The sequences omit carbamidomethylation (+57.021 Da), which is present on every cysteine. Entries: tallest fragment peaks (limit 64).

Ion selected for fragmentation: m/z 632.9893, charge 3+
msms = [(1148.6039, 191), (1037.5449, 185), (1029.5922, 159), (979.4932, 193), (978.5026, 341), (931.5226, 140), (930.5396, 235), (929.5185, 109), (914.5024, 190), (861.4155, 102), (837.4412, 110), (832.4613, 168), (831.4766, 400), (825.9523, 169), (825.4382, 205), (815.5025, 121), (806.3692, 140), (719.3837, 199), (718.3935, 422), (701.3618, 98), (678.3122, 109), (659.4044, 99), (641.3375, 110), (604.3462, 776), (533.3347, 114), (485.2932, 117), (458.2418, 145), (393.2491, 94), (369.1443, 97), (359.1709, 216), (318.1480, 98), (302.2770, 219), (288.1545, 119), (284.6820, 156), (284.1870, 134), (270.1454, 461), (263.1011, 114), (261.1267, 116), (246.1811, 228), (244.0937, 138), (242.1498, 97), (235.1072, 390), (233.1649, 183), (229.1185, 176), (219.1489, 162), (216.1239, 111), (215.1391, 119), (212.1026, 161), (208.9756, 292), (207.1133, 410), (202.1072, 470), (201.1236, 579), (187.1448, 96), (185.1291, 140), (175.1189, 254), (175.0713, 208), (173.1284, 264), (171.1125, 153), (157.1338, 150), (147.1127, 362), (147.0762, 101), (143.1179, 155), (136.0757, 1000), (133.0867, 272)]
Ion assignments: 147.11 = y1 +K; 246.18 = y2 +V; 393.25 = y3 +F; 604.35 = y5 +PN; 718.39 = y6 +N; 831.48 = y7 +L; 978.50 = y8 +M[+15.9949]; 1148.60 = y10 +GI; 175.07 = b2 +SS; 288.15 = b3 +I; 678.31 = b7; 806.37 = b9 +AG; 701.36 = y6-NH3; 270.15 = b3-H2O; 147.08 = a2; 242.15 = int. AGI; 244.09 = int. DAG; 318.15 = int. GIM[+15.9949]; 359.17 = int. PNF; 458.24 = int. PNFV
Match: SSIFDAGAGIM[+15.9949]LNPNFVK, probability 0.99
Mods: oxidation on M11; Calculated monoisotopic mass: 1895.9451 Da; Precursor error: +0.5 ppm; Intensity explained: 34%; Backbone bonds with an ion: 12 of 17; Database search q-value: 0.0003; Residues the ladder does not order: F4-G7, P14-N15

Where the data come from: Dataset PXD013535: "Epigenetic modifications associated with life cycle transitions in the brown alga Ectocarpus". Source species: Ectocarpus siliculosus. The sample: strain: Ec32; material: histones from isolated nuclei; extract: acid-extracted histones, SDS-PAGE gel band, protease digest. The digestion used trypsin. Fragment spectra were generated by HCD and measured on Q Exactive HF-X.